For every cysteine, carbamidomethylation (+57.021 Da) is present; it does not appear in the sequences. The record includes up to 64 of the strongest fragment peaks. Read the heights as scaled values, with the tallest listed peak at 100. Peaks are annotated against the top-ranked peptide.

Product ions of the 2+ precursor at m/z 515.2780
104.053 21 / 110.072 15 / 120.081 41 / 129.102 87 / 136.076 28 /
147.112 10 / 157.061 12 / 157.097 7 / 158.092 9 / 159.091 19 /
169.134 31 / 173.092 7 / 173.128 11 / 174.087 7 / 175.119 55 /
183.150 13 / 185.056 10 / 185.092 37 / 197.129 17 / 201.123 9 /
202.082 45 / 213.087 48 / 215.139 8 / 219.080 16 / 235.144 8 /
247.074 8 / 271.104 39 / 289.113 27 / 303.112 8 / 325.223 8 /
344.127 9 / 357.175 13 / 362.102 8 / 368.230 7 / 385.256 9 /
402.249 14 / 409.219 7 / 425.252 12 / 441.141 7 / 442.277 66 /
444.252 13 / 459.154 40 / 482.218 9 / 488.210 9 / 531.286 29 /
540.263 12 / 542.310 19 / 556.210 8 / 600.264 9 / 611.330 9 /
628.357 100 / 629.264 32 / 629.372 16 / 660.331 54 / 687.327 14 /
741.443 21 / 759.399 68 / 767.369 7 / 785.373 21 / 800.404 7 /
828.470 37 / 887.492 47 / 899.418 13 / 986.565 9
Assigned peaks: 175.119 (y1); 385.256 (y3); 442.277 (y4); 628.357 (y5); 741.443 (y6); 828.470 (y7); 202.082 (b2); 289.113 (b3); 158.092 (y1-NH3); 368.230 (y3-NH3); 425.252 (y4-NH3); 611.330 (y5-NH3); 185.056 (b2-NH3); 271.104 (b3-H2O); 174.087 (a2); 159.091 (immonium W)
Interpretation: SNSLWGPLR
Confidence: 99%
Runners-up: -
Modifications: none | Formula: C46H72N14O13 | Share of listed intensity explained: 33% | Cleavages seen: 6 of 8 | From protein: Formimidoyltransferase-cyclodeaminase (DPMN_065497, A0A9D3YTN5) | Residues: 457-465 | Peptide ends: one end was not made by the enzyme

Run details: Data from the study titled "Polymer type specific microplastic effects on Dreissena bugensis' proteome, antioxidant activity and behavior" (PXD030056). The sample comes from Dreissena rostriformis bugensis. The sample: material: digestive gland. enzyme=trypsin. The measurements were made on Q Exactive HF-X.